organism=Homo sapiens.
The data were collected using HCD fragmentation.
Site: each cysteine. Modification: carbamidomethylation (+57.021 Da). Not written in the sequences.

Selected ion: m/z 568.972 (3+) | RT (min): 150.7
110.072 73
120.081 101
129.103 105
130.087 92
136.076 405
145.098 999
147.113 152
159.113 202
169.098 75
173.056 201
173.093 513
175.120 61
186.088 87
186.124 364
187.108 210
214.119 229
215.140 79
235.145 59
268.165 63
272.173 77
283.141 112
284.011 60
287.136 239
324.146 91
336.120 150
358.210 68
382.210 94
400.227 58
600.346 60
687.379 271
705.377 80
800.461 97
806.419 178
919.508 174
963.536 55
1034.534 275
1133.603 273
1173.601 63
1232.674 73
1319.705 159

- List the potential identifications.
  {"TANVSVVDLTCRLEK": "high"}

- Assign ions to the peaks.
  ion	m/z
y1	147.113
y5	705.377
y6	806.419
y7	919.508
y8	1034.534
y9	1133.603
y10	1232.674
y11	1319.705
b2	173.093
b3	287.136
y1-H2O	129.103
y1-NH3	130.087
a2	145.098
int. VS-CO	159.113
int. VS-H2O	169.098
int. AN	186.088
int. NV-CO	186.124
int. VS	187.108
int. NV	214.119
int. LT	215.140

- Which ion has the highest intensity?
  m/z 145.098, ion a2, the first 2 residues (TA), charge 1+, minus CO.

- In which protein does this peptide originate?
  Glyceraldehyde-3-phosphate dehydrogenase (GAPDH, P04406), residues 237 to 251.

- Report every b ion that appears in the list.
  b2 and b3.

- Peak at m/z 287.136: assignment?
  The m/z 287.136 peak is b3, meaning the first 3 residues (TAN), charge 1+.